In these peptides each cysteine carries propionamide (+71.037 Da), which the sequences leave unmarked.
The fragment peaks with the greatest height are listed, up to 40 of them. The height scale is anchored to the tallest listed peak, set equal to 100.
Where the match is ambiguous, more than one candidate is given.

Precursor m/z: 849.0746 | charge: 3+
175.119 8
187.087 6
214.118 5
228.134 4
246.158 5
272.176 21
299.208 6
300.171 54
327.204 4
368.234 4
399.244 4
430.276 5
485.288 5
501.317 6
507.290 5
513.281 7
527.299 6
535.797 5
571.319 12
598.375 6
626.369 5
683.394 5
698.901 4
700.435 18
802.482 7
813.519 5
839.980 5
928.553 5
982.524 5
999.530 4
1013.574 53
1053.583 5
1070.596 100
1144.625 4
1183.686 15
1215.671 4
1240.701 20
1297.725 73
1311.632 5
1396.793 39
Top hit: M[+15.9949]AYVVDLDDEYADTDIPTTLIR
Conf.: 90%
Modifications: oxidation on M1 | Error: +3.1 ppm | Matched intensity: 8% | Taxon: Homo sapiens | Precursor neutral mass: 2544.202 Da
What each peak is: 175.119 [y1] | 700.435 [y6] | 813.519 [y7] | 928.553 [y8] | 1144.625 [y10] | 1215.671 [y11]

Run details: Species of origin: Homo sapiens. Experimental condition: material: anti-Flag immunoprecipitate from whole-cell lysate; extract: Flag affinity pull-down, SDS-PAGE gel bands. enzyme=trypsin. Spectra from Q Exactive HF, fragmentation method HCD.